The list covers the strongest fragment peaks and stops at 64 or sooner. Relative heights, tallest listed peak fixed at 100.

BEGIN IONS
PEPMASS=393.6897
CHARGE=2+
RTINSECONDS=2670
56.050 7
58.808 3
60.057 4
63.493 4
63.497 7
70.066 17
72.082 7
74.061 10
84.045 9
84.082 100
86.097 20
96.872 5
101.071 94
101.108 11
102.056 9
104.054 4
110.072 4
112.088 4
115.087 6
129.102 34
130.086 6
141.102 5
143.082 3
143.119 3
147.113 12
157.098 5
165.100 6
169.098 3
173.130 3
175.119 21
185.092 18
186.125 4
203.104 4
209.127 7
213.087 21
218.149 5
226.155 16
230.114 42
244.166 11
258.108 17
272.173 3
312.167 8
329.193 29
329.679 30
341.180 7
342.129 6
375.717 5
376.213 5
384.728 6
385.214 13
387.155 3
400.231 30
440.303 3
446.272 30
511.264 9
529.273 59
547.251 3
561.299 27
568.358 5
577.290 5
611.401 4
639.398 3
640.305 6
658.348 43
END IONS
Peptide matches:
1. [+57.0215]-AEEAPGR	55%
Matched peaks:
m/z 175.119: y1
m/z 329.193: y3
m/z 400.231: y4
m/z 529.273: y5
m/z 258.108: b2
m/z 387.155: b3
m/z 312.167: y3-NH3
m/z 511.264: y5-H2O
m/z 640.305: y6-H2O
m/z 101.071: a1
m/z 230.114: a2
m/z 70.066: Imm-P
m/z 84.045: Imm-E-H2O
m/z 102.056: Imm-E
m/z 112.088: Imm-R-NH3

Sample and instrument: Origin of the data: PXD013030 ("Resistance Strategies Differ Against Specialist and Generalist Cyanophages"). Recorded for this sample: organism: Synechococcus; treatment: cyanophage infection. The protein sample was treated with trypsin for digestion. The mass spectrometer used was Q Exactive, with HCD as the fragmentation method.